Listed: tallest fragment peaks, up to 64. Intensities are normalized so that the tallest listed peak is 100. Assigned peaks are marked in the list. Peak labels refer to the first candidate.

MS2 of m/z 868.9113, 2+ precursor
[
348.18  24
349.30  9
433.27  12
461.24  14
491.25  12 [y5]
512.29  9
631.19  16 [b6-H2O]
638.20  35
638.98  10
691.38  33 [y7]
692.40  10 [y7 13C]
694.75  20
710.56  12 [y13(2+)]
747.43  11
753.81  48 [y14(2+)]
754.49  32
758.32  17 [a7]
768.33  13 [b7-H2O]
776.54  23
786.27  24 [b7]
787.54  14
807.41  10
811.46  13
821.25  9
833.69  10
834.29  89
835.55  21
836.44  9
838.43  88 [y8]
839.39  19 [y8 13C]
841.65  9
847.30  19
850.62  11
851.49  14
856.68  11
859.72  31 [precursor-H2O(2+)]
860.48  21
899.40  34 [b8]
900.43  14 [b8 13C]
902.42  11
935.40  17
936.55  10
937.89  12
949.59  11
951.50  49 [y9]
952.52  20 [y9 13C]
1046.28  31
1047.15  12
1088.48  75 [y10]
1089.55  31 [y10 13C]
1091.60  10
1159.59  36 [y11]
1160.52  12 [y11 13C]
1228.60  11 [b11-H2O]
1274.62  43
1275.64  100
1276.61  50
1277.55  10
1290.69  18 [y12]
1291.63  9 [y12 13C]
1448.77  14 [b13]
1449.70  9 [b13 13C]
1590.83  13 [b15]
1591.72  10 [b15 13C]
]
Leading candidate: TESEMAHLFSLSDAAK
Confidence: 99%
Competing matches: none
Mods: none | Calculated monoisotopic mass: 1735.8087 Da | Intensity explained: 47% | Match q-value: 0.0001

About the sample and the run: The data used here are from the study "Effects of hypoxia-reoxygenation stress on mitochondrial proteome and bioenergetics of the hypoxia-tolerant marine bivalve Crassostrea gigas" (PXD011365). organism=Magallana gigas. Proteolysis: trypsin. The fragmentation method was CID. Expect fragment mass errors of up to 0.5 m/z.